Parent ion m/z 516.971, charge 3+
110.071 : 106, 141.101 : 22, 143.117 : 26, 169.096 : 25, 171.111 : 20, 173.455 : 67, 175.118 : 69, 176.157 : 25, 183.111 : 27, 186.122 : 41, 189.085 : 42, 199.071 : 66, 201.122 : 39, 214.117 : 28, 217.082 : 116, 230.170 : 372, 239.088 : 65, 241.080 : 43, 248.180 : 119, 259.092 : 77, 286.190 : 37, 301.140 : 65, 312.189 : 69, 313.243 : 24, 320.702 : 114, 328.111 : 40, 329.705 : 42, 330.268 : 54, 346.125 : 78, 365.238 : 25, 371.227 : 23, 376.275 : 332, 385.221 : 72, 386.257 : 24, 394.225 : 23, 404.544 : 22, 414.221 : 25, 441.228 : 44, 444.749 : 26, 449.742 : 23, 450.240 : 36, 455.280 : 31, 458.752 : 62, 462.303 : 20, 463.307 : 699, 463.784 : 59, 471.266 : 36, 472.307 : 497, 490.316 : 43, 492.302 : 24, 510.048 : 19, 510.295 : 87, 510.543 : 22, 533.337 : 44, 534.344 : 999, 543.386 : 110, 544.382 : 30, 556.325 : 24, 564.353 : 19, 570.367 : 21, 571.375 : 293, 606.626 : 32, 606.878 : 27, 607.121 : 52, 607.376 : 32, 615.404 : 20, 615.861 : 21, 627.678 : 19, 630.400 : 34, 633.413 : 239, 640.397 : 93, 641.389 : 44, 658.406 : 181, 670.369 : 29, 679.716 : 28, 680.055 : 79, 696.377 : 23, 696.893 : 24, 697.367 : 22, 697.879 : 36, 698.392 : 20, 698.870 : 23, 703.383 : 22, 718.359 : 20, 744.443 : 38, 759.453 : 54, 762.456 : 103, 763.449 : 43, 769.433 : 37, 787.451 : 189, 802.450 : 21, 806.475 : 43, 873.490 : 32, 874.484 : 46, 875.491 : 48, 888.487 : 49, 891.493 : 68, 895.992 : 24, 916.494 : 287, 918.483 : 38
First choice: K(tmt)NVSEEVASK(tmt)
Match probability: 95%
Elemental formula: C61[13C]8H119N15[15N]2O22 | Backbone bonds with an ion: 8 of 9 | Source protein: Triosephosphate isomerase, chloroplastic (TIM, Q9SKP6) | Precursor neutral mass: 1547.891 Da | Order not shown by the fragments: K1-N2
Fragment assignments: 376.275 is y1, 463.307 is y2, 534.344 is y3, 633.413 is y4, 762.456 is y5, 891.493 is y6, 472.307 is b2, 571.375 is b3, 286.190 is b3++, 658.406 is b4, 329.705 is b4++, 787.451 is b5, 394.225 is b5++, 916.494 is b6, 458.752 is b6++, 615.404 is y4-H2O, 744.443 is y5-H2O, 873.490 is y6-H2O, 874.484 is y6-NH3, 455.280 is b2-NH3, 640.397 is b4-H2O, 641.389 is b4-NH3, 320.702 is b4-H2O++, 769.433 is b5-H2O, 385.221 is b5-H2O++, 449.742 is b6-H2O++, 450.240 is b6-NH3++, 330.268 is a1, 543.386 is a3, 759.453 is a5, 143.117 is VA-CO internal, 171.111 is VA internal, 186.122 is NV-CO internal, 189.085 is SE-CO internal, 199.071 is SE-H2O internal, 214.117 is NV internal, 217.082 is SE internal, 241.080 is EE-H2O internal, 259.092 is EE internal, 328.111 is SEE-H2O internal, 346.125 is SEE internal, 230.170 is cleaved tag, 875.491 is y6-NH3 13C

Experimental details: The sample material stems from Arabidopsis thaliana. The sample: material: seedling. The protease used was trypsin. Spectra were recorded on Q Exactive using HCD fragmentation.